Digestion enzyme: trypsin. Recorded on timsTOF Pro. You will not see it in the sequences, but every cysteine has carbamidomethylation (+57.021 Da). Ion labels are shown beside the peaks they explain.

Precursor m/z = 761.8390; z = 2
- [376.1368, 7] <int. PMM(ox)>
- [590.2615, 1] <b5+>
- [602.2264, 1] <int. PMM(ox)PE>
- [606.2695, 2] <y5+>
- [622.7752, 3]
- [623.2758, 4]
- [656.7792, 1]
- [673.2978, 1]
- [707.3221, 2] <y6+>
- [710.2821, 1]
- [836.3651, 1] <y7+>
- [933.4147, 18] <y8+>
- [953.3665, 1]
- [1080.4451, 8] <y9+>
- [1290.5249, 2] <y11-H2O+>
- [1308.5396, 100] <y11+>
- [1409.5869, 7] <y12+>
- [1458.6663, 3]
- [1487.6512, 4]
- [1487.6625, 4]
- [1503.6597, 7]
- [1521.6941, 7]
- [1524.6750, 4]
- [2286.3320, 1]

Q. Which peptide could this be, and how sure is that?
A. ITPMM(ox)PETEDSQK (prob. 0.98)

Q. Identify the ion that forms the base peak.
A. Ion: y11+. m/z: 1308.5396. Corresponds to the last 11 residues (PMMPETEDSQK), charge 1+.